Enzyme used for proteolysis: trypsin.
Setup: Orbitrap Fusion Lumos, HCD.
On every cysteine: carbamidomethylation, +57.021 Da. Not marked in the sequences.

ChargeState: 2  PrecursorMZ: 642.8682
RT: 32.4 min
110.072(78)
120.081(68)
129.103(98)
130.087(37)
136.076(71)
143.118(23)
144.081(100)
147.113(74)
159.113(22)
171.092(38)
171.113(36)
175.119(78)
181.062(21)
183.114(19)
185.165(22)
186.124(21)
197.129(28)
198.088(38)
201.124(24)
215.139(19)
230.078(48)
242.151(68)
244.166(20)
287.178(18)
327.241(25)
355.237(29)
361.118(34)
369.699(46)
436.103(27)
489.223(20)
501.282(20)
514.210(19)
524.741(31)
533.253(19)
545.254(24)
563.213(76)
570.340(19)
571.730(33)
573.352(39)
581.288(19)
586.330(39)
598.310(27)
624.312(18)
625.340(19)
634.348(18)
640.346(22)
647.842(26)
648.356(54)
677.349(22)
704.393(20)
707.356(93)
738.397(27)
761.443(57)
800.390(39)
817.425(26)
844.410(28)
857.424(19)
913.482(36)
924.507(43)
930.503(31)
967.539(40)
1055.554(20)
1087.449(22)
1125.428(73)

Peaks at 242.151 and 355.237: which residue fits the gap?
The gap comes to 113.086. The residue that fits is leucine or isoleucine (L/I), residue mass 113.084.

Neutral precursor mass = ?
Multiplying (m/z − 1.00728) by 2 gives a neutral mass of 1283.722 Da.

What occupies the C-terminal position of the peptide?
Arginine, R.

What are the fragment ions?
175.119: y1
242.151: b3
573.352: y4
586.330: y10++
800.390: y6-NH3
913.482: y7-NH3
171.113: b2
930.503: y7
355.237: b4
817.425: y6
327.241: a4
143.118: a2
634.348: precursor-NH3++

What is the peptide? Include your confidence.
1. IGAIIEDIRER | almost certain, 99%